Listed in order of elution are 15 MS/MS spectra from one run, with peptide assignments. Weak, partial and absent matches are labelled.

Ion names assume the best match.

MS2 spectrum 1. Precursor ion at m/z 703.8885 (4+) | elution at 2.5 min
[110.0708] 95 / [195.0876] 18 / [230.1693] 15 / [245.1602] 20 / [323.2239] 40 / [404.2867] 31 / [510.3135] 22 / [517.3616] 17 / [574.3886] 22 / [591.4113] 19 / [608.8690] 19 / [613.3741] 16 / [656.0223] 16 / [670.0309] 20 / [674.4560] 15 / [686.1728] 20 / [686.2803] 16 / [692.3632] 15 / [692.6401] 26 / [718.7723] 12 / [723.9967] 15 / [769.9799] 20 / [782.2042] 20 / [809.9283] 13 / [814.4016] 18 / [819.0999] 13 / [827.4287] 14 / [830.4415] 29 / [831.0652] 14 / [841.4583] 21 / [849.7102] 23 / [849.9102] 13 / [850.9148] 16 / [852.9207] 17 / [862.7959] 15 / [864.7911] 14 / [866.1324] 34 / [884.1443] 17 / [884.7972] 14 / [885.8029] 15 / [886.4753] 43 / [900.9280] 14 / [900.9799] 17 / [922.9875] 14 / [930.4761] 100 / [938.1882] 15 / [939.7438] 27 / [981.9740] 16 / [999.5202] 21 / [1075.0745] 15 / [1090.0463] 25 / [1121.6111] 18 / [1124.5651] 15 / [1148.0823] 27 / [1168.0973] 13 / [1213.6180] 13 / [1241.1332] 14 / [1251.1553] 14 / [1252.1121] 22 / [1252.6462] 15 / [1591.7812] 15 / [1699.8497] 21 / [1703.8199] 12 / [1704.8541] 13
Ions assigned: none made
Call: unidentified

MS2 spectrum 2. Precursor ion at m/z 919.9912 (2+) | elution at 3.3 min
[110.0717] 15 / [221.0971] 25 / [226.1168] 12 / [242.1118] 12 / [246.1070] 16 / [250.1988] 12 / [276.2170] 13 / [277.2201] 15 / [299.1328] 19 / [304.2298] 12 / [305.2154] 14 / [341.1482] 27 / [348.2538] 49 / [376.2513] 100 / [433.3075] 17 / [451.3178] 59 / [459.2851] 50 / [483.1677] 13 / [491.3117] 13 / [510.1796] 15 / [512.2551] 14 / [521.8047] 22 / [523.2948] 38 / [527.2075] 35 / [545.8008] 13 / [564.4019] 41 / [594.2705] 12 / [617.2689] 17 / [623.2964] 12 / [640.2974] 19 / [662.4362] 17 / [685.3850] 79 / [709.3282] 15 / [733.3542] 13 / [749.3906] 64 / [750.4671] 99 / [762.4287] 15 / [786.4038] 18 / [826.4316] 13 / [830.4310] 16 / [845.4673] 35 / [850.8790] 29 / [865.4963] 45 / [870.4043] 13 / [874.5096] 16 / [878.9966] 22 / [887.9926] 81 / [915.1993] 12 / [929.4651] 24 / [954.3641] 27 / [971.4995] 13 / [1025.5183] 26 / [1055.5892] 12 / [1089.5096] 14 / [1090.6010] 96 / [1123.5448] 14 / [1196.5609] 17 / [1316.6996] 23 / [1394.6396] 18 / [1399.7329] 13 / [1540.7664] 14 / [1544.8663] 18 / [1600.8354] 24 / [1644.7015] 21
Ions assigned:
- 451.3178: y1
- 564.4019: y2
- 750.4671: y4
- 865.4963: y5
- 1090.6010: y7
- 545.8008: y7++
- 1316.6996: y9
- 376.2513: b1
- 523.2948: b2
- 749.3906: b4
- 1089.5096: b7
- 433.3075: y1-H2O
- 1399.7329: y10-CH4SO
- 459.2851: b2-CH4SO
- 685.3850: b4-CH4SO
- 1025.5183: b7-CH4SO
- 348.2538: a1
- 887.9926: prec-CH4SO++
- 527.2075: internal PQDGE
- 640.2974: internal PQDGEL
- 305.2154: intact tag
Call: (+304.21)-AM(+15.99)PEPQDGELK(+304.21) [very strong]
Molecular formula: C67[13C]14H133N15[15N]4O26S
Monoisotopic mass: 1837.9741 Da
Precursor error: -3.4 ppm
Explained intensity: 57%
Cleavages seen: 7 of 10

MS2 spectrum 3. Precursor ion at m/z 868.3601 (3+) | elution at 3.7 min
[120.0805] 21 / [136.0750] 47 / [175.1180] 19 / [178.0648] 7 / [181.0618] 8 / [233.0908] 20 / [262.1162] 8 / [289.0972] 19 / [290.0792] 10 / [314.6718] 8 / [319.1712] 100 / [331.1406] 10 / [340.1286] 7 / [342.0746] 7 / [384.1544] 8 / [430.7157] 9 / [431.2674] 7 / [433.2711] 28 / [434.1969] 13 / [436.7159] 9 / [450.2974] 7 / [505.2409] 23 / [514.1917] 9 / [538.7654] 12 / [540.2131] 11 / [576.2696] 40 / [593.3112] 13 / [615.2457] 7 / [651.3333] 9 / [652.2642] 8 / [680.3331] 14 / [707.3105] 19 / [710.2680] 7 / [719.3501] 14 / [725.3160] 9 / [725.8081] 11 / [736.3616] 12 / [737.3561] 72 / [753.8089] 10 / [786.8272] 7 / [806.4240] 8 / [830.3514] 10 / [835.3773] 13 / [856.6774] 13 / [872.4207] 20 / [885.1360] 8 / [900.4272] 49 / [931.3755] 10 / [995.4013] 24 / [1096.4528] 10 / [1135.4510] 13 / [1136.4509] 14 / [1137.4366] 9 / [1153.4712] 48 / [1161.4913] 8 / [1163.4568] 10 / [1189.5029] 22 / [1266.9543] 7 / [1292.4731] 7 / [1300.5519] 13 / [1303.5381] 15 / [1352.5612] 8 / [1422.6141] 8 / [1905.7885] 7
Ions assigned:
- 175.1180: y1
- 319.1712: y3
- 434.1969: y4
- 505.2409: y5
- 576.2696: y6
- 707.3105: y7
- 835.3773: y8
- 995.4013: y9
- 1096.4528: y10
- 1153.4712: y11
- 1300.5519: y12
- 433.2711: b1
- 593.3112: b2
- 680.3331: b3
- 737.3561: b4
- 900.4272: b5
- 1189.5029: b7
- 1303.5381: b8
- 540.2131: y10-NH3++
- 1135.4510: y11-H2O
- 1136.4509: y11-NH3
- 719.3501: b4-H2O
- 872.4207: a5
- 1161.4913: a7
- 262.1162: internal NF
- 289.0972: internal C(+57.02)Q
- 290.0792: internal C(+57.02)E
- 331.1406: internal QMA
- 120.0805: imm(F)
- 136.0750: imm(Y)
Call: (+304.21)-QC(+57.02)SGYC(+57.02)ENFGTC(+57.02)QMAADGSR [very strong]
Molecular formula: C97[13C]7H160N30[15N]2O38S4
Monoisotopic mass: 2602.0630 Da
Precursor error: -1.7 ppm
Explained intensity: 71%
Cleavages seen: 17 of 19

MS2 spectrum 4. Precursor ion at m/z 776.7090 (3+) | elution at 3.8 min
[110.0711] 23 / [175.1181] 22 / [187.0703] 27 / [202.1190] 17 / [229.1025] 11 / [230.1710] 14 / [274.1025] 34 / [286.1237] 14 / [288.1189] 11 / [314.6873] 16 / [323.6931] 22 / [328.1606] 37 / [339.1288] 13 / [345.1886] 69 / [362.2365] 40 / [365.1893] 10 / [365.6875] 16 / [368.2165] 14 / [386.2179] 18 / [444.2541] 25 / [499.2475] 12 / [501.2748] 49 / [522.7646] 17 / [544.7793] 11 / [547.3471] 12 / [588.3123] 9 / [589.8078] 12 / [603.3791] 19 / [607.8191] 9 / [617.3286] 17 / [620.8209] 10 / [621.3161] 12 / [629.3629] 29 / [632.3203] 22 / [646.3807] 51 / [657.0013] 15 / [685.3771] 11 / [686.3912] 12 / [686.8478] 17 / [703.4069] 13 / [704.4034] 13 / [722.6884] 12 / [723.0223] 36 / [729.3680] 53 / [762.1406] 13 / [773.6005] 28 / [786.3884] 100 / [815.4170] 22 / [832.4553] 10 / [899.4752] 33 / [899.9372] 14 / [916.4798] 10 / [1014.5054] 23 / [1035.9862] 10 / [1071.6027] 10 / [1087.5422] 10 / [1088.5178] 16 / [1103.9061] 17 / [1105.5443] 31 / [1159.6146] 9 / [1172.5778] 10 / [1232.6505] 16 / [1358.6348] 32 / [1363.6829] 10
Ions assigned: none made
Call: unknown

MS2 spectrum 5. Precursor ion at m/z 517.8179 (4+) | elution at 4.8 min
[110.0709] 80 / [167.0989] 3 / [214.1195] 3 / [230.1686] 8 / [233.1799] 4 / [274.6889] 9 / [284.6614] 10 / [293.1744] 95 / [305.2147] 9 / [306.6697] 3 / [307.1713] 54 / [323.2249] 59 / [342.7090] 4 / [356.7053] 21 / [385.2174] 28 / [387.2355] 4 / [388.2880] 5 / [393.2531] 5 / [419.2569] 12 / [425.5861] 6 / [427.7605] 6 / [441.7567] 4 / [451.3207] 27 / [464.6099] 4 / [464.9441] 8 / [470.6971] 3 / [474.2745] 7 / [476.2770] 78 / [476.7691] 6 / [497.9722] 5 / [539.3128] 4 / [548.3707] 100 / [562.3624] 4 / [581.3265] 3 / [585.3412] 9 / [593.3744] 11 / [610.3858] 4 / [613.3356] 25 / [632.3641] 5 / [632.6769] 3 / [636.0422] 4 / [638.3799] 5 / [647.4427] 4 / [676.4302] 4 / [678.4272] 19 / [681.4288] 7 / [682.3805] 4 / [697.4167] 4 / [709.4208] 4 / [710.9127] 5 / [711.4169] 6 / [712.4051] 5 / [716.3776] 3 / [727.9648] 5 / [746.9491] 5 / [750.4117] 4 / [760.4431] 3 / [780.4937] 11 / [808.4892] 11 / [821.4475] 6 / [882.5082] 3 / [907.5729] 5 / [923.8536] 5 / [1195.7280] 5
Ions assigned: none made
Call: not identified

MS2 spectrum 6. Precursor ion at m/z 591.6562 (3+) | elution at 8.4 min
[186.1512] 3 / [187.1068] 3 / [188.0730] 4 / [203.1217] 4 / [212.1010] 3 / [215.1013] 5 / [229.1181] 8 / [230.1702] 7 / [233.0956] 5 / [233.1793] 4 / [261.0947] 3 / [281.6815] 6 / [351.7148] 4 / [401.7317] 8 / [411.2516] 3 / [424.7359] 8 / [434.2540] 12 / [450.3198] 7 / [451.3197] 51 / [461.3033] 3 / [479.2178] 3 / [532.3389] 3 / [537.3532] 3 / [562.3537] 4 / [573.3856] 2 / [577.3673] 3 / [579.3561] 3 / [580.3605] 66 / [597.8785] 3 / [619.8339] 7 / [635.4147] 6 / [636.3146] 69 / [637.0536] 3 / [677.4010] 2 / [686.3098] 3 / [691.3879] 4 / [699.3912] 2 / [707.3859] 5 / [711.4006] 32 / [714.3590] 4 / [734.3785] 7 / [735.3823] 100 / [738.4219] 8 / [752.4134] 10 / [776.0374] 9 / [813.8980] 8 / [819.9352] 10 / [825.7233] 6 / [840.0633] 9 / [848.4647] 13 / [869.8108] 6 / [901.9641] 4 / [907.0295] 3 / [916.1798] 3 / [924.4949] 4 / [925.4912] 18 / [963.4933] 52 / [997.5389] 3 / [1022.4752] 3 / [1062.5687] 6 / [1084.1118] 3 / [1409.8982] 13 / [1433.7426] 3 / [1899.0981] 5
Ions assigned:
- 451.3197: y1
- 580.3605: y2
- 711.4006: y3
- 925.4912: y5
- 434.2540: b1
- 636.3146: b3
- 735.3823: b4
- 848.4647: b5
- 963.4933: b6
- 1062.5687: b7
- 562.3537: y2-H2O
- 281.6815: y2-H2O++
- 707.3859: a4
- 187.1068: internal DV-CO
- 215.1013: internal DV
- 229.1181: internal ID
Call: (+304.21)-ESDVIDVMEK(+304.21) [very strong]
Molecular formula: C64[13C]14H131N13[15N]4O26S
Monoisotopic mass: 1771.9523 Da
Precursor error: -3.1 ppm
Explained intensity: 66%
Cleavages seen: 8 of 9

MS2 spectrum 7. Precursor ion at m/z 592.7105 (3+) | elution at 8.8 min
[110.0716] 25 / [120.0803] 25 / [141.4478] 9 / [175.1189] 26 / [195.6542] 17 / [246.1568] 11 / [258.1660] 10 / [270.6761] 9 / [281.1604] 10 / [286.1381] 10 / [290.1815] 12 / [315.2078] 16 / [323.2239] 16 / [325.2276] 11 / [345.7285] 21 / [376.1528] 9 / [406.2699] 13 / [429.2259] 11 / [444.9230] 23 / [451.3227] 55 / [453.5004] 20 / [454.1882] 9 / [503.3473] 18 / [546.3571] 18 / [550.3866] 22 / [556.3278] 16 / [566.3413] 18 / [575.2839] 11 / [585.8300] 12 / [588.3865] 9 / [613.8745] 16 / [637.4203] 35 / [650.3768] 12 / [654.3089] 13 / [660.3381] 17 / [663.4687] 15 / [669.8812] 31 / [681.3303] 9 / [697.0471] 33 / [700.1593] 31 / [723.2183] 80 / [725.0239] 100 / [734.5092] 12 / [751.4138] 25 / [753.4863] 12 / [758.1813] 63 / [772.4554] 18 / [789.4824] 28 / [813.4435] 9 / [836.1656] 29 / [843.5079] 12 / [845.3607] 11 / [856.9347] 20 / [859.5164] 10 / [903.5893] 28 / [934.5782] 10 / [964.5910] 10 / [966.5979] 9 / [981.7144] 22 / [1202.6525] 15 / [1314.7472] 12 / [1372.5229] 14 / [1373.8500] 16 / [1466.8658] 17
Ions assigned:
- 451.3227: y1
- 550.3866: y2
- 637.4203: y3
- 903.5893: b6
- 613.8745: b9++
- 110.0716: imm(H)
Call: (+304.21)-LLASTLVHSVK(+304.21) [very weak]

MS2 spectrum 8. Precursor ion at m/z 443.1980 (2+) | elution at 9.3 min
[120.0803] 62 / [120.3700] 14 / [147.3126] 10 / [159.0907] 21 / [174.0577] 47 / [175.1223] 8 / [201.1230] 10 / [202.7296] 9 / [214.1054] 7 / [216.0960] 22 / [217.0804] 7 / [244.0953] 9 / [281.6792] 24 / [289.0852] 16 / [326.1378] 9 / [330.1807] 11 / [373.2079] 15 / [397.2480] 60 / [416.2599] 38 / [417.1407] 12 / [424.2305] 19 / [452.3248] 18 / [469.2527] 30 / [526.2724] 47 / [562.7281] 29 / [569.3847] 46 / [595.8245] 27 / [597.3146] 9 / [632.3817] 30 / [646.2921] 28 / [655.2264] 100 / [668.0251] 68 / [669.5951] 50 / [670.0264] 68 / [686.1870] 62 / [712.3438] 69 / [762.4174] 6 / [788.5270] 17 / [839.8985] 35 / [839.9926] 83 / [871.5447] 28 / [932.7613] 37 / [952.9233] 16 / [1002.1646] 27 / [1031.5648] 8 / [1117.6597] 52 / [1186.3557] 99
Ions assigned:
- 175.1223: y1
- 469.2527: y3
- 526.2724: y4
- 597.3146: y5
- 712.3438: y6
- 174.0577: b1
- 289.0852: b2
- 417.1407: b4
- 120.0803: imm(F)
Call: (+42.01)-MDAGFFR [moderate]

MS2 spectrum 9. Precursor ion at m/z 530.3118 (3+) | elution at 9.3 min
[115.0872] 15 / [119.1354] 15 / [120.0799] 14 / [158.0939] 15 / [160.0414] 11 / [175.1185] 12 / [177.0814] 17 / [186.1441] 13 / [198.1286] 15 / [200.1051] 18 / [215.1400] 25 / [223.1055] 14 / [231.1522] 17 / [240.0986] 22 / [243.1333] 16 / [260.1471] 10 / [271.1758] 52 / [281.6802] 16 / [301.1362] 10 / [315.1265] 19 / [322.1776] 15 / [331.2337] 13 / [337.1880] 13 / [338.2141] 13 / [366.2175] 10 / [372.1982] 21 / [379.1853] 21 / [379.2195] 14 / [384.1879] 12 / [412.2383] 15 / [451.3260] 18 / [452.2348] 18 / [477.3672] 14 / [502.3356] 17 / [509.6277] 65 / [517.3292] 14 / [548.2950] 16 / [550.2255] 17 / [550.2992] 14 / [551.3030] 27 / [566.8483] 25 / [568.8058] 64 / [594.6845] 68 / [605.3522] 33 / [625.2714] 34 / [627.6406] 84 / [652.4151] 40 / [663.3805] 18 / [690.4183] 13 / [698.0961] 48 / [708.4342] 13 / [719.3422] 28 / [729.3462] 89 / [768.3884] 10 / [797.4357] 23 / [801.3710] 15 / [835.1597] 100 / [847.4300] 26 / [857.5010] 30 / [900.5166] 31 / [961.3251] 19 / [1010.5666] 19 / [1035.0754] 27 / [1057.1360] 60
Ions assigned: none made
Call: no peptide assigned

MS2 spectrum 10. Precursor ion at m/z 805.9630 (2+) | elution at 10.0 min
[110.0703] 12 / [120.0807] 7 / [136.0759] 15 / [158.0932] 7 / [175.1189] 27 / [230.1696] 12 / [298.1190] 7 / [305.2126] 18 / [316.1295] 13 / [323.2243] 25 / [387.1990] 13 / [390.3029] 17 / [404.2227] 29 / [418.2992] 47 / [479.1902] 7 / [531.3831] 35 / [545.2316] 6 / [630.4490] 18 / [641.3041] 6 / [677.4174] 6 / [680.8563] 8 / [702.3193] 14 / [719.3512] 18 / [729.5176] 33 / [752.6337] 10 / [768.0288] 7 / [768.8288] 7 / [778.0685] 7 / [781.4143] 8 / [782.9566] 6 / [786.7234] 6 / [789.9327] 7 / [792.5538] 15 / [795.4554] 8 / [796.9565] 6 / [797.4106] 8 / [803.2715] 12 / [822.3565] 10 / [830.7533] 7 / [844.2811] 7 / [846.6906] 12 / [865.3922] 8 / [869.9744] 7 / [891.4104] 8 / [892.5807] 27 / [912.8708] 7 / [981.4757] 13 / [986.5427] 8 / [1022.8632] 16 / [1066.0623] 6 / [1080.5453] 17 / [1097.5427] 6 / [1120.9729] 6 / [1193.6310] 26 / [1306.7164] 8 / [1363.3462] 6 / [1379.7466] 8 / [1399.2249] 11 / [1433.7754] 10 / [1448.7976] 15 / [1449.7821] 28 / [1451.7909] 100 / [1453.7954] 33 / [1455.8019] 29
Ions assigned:
- 175.1189: y1
- 981.4757: y7
- 1080.5453: y8
- 1193.6310: y9
- 418.2992: b1
- 531.3831: b2
- 630.4490: b3
- 158.0932: y1-NH3
- 390.3029: a1
- 796.9565: prec-H2O++
- 110.0703: imm(H)
- 305.2126: intact tag
Call: (+304.21)-LLVHQRM(+15.99)HTR [strong]
Molecular formula: C63[13C]7H120N22[15N]2O17S
Monoisotopic mass: 1609.9160 Da
Precursor error: -2.8 ppm
Explained intensity: 26%
Cleavages seen: 4 of 9

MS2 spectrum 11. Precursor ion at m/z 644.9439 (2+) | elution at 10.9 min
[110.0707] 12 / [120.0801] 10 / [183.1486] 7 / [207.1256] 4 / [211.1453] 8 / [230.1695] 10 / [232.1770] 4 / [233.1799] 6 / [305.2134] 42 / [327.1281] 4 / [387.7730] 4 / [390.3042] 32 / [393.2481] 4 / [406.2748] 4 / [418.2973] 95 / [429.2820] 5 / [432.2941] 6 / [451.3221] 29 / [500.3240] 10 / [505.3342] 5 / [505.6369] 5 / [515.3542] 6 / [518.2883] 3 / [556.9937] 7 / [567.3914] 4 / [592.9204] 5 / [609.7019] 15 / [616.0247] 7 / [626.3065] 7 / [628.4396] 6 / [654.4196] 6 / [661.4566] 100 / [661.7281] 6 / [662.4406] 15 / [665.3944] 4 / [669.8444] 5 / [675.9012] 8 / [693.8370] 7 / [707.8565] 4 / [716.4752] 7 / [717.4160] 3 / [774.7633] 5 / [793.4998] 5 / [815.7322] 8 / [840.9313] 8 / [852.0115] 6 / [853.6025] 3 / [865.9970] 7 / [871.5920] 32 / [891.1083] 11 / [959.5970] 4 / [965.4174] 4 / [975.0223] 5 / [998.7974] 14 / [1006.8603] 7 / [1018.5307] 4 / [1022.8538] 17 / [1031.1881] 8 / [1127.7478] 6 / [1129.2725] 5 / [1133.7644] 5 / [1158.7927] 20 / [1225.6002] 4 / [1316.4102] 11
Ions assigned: none made
Call: no peptide assigned

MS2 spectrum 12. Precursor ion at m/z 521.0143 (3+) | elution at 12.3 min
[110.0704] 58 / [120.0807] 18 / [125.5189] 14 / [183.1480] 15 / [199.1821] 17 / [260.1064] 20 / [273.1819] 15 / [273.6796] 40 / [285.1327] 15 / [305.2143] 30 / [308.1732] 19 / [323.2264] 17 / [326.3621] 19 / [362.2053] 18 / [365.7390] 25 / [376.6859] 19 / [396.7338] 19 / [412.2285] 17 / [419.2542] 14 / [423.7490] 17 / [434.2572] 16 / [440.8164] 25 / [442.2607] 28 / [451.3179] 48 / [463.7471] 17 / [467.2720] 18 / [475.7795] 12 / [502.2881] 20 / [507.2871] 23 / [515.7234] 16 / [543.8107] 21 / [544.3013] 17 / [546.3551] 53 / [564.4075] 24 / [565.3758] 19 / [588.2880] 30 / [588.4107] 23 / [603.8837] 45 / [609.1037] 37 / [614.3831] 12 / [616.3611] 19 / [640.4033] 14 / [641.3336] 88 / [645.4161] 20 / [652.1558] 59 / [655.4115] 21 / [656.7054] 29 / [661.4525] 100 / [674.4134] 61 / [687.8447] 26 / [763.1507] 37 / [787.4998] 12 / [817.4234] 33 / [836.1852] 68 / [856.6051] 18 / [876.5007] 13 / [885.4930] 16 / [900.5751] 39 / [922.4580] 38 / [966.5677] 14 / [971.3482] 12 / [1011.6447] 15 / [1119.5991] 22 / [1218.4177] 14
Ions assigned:
- 451.3179: y1
- 564.4075: y2
- 661.4525: y3
- 546.3551: b2
- 674.4134: b3
- 787.4998: b4
- 900.5751: b5
- 305.2143: intact tag
Call: (+304.21)-LQQLLPLK(+304.21) [strong]
Molecular formula: C61[13C]14H131N13[15N]4O17
Monoisotopic mass: 1560.0260 Da
Precursor error: -3.2 ppm
Explained intensity: 21%
Cleavages seen: 6 of 7

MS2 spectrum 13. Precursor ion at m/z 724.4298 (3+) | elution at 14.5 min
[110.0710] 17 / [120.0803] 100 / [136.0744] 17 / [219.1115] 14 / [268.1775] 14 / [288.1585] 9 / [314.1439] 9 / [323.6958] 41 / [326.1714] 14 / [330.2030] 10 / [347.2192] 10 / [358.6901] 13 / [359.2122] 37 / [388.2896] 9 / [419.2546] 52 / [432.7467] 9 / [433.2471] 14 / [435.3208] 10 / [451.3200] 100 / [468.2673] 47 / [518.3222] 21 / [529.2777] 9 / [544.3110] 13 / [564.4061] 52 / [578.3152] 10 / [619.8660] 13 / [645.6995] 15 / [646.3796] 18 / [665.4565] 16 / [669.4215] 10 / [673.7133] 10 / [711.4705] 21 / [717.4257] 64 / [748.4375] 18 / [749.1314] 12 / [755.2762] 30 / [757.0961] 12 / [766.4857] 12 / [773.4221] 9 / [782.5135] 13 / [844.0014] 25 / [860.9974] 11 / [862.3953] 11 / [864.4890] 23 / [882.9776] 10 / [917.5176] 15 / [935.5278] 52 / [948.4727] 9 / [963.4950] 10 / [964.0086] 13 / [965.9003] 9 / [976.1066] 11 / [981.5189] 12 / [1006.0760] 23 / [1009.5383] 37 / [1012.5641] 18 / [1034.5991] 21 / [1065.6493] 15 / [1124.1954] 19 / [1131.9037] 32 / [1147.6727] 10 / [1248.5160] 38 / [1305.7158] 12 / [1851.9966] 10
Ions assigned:
- 451.3200: y1
- 564.4061: y2
- 711.4705: y3
- 782.5135: y4
- 419.2546: b1
- 518.3222: b2
- 646.3796: b3
- 717.4257: b4
- 864.4890: b5
- 935.5278: b6
- 1034.5991: b7
- 1147.6727: b8
- 917.5176: b6-H2O
- 219.1115: internal AF
- 314.1439: internal QNA
- 120.0803: imm(F)
Call: (+304.21)-NVQAFAVLQNAFLK(+304.21) [very strong]
Molecular formula: C89[13C]14H165N21[15N]4O25
Monoisotopic mass: 2170.2760 Da
Precursor error: -3.9 ppm
Explained intensity: 43%
Cleavages seen: 12 of 13

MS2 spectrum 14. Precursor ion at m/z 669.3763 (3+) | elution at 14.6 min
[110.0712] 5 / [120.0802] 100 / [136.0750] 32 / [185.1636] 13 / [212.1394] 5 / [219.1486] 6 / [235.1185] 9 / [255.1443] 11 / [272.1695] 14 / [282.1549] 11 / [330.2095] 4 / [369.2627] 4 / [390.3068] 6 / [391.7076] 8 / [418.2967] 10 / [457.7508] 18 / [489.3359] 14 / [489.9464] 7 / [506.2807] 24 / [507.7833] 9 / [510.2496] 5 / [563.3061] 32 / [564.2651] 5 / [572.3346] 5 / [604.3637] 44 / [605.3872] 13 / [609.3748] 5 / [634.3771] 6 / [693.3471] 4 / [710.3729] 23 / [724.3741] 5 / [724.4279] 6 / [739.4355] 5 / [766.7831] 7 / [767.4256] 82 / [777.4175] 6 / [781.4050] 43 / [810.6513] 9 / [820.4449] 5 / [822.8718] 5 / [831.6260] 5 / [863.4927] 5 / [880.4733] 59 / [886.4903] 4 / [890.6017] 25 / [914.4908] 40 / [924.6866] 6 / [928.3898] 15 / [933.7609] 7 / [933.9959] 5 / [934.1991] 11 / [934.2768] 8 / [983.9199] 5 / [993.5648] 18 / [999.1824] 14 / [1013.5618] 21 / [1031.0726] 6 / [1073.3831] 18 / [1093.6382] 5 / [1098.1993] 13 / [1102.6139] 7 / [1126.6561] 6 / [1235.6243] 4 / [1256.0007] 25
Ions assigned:
- 272.1695: y2
- 506.2807: y4
- 563.3061: y5
- 282.1549: y5++
- 710.3729: y6
- 781.4050: y7
- 880.4733: y8
- 993.5648: y9
- 418.2967: b1
- 489.3359: b2
- 604.3637: b3
- 767.4256: b4
- 914.4908: b5
- 1013.5618: b6
- 1126.6561: b7
- 255.1443: y2-NH3
- 693.3471: y6-NH3
- 390.3068: a1
- 739.4355: a4
- 235.1185: internal PH
- 110.0712: imm(H)
- 120.0802: imm(F)
- 136.0750: imm(Y)
Call: (+304.21)-LADYFVLVAFGPHPR [very strong]
Molecular formula: C91[13C]7H145N21[15N]2O22
Monoisotopic mass: 2005.1110 Da
Precursor error: -2.0 ppm
Explained intensity: 64%
Cleavages seen: 12 of 14

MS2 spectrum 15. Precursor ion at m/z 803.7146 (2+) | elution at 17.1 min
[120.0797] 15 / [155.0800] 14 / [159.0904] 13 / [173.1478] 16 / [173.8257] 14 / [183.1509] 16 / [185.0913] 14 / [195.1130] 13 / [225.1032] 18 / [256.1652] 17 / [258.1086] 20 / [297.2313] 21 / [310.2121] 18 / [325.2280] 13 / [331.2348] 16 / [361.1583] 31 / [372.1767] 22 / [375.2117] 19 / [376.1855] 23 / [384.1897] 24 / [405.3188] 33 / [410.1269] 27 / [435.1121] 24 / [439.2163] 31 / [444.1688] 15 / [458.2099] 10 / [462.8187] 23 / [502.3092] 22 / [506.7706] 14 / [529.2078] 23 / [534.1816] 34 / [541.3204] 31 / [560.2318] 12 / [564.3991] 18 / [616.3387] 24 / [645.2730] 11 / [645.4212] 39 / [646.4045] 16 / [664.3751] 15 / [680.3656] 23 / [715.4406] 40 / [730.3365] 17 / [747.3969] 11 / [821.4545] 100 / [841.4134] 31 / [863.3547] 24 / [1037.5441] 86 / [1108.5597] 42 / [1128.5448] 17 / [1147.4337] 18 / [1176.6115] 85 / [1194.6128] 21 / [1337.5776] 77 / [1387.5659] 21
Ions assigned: none made
Call: none found

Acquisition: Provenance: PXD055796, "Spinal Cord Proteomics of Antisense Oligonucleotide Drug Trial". The biological source of the sample is Homo sapiens. Post-mortem spinal cord tissue from C9orf72 ALS patients treated with the antisense oligonucleotide BIIB078, untreated C9orf72 ALS cases and controls was profiled by global proteomics to assess target engagement and proteome changes. Samples were TMT-multiplexed in two batches, each fractionated offline by high-pH reversed-phase chromatography. Sample conditions: run type: fraction series; material: spinal cord tissue; extract: high-pH reversed-phase peptide fraction; fraction: 49. Digestion protease: trypsin. Peptides were fragmented with HCD and the spectra were recorded on Orbitrap Astral.